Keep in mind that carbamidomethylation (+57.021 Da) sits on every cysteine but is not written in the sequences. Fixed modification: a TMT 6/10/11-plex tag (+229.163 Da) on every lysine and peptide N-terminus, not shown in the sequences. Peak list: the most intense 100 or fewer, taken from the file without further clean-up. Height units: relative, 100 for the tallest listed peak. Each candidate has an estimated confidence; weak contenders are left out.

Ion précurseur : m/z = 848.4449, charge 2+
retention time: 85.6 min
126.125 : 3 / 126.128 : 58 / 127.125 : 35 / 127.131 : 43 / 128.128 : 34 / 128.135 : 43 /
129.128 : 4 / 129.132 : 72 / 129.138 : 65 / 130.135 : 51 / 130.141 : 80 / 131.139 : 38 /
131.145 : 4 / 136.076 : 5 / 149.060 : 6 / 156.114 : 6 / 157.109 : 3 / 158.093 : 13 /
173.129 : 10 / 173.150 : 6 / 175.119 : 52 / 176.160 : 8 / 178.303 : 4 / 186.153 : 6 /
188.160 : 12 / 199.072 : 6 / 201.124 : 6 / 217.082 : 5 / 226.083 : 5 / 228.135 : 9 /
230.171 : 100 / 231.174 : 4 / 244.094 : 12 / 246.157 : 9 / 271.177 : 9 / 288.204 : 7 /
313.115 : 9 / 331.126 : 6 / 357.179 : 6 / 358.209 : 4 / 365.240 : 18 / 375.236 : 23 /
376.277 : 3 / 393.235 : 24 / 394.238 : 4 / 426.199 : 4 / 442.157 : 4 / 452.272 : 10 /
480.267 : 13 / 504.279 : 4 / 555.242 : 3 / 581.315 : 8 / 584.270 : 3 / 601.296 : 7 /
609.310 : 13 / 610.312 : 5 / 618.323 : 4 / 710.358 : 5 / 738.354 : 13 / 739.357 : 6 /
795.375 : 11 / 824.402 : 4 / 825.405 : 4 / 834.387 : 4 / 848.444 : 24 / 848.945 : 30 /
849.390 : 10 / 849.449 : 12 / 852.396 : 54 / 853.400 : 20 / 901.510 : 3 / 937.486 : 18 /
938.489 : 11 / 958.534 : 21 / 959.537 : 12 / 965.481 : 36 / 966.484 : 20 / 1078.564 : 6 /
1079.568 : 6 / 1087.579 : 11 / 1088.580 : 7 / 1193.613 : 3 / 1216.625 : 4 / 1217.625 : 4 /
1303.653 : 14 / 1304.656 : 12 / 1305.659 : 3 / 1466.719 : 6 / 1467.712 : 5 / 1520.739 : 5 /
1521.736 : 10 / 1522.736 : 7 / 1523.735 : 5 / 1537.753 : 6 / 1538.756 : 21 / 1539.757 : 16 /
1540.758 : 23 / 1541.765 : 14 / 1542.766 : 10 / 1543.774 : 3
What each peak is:
* 175.119 = y1+ +R
* 288.204 = y2+ +L
* 375.236 = y3+ +S
* 504.279 = y4+ +E
* 618.323 = y5+ +N
* 901.510 = y8+ +GLI
* 958.534 = y9+ +G
* 1087.579 = y10+ +E
* 1216.625 = y11+ +E
* 1303.653 = y12+ +S
* 393.235 = b1+ +Y
* 480.267 = b2+ +S
* 609.310 = b3+ +E
* 738.354 = b4+ +E
* 795.375 = b5+ +G
* 852.396 = b6+ +G
* 965.481 = b7+ +L
* 1078.564 = b8+ +I
* 157.109 = y1-H2O+
* 158.093 = y1-NH3+
* 271.177 = y2-NH3+
* 358.209 = y3-NH3+
* 601.296 = y5-NH3+
* 834.387 = b6-H2O+
* 365.240 = a1+
* 452.272 = a2+
* 581.315 = a3+
* 710.358 = a4+
* 824.402 = a6+
* 937.486 = a7+
* 848.444 = precursor++
* 173.129 = int SL-CO
* 199.072 = int SE-H2O
* 201.124 = int SL
* 217.082 = int SE
* 226.083 = int NE-H2O
* 228.135 = int IN
* 244.094 = int NE
* 313.115 = int NES-H2O
* 331.126 = int NES
* 357.179 = int INE
* 136.076 = imm(Y)
* 230.171 = whole tag
* 126.125 = reporter ion
* 126.128 = reporter ion
* 127.125 = reporter ion
* 127.131 = reporter ion
* 128.128 = reporter ion
* 128.135 = reporter ion
* 129.128 = reporter ion
* 129.132 = reporter ion
* 129.138 = reporter ion
* 130.135 = reporter ion
* 130.141 = reporter ion
* 131.139 = reporter ion
* 131.145 = reporter ion
* 231.174 = whole tag 13C
* 394.238 = b1+ 13C
* 610.312 = b3+ 13C
* 739.357 = b4+ 13C
* 825.405 = a6+ 13C
* 848.945 = precursor++ 13C
* 849.449 = precursor++ 13C2
* 853.400 = b6+ 13C
* 938.489 = a7+ 13C
* 959.537 = y9+ 13C
* 966.484 = b7+ 13C
* 1079.568 = b8+ 13C
* 1088.580 = y10+ 13C
* 1217.625 = y11+ 13C
* 1304.656 = y12+ 13C
* 1305.659 = y12+ 13C2
Best candidate: YSEEGGLINESLR
Confidence in the match: 0.99
Mods: only the fixed ones
Molecular formula: C70[13C]4H119N18[15N]O26
Precursor error: +4.4 ppm
Explained intensity: 86%
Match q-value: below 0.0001
Source protein: Transient receptor potential cation channel subfamily M member 3 (Trpm3, J9SQF3)
Position in protein: 403-415
Organism: Mus musculus

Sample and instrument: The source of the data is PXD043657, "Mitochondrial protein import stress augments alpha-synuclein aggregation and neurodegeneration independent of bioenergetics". Organism(s): Mus musculus. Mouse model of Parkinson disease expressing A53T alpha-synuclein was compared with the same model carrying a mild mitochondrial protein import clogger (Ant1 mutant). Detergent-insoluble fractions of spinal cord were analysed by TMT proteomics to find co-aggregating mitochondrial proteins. Recorded for this sample: material: spinal cord, Triton X-100 insoluble fraction; extract: 0.5% Triton X-100 insoluble fraction. The digestion used trypsin. The data come from Orbitrap Fusion Lumos.